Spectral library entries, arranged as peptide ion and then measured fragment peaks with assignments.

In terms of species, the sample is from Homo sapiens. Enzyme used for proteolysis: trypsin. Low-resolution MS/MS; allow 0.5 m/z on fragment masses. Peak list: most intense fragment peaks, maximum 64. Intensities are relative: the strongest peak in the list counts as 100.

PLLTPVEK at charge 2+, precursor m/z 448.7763
183.08 24 a2+
211.07 24 b2+
243.12 3
244.05 8
260.09 4
261.02 6
262.01 5
274.17 3
310.19 3
324.23 10 b3+
378.19 6
386.26 3
387.20 3
388.17 3
389.16 4
391.36 3
395.23 4
399.33 3
402.19 7
403.25 5
404.28 7
405.19 4
406.29 4
407.25 3
410.46 7
411.35 3
412.20 5
413.23 6
414.20 3
418.35 3
419.44 3
420.20 6
421.07 4
425.43 10 b4+
426.43 16
427.46 5
428.17 7
429.13 3
430.16 38
431.14 32
432.13 7
433.39 6
434.30 3
435.48 3
436.52 6
438.57 10
439.55 34 parent-H2O++
440.25 12
472.28 9 y4+
499.27 2
543.02 3
556.69 3
573.32 27 y5+
574.27 6 y5+ 13C
615.04 3
621.44 3 b6+
668.48 7 y6-H2O+
669.41 2
686.42 100 y6+
687.40 22 y6+ 13C
750.44 3 b7+
755.41 5
799.51 16 y7+
800.57 4 y7+ 13C
Confidence in the match: 0.99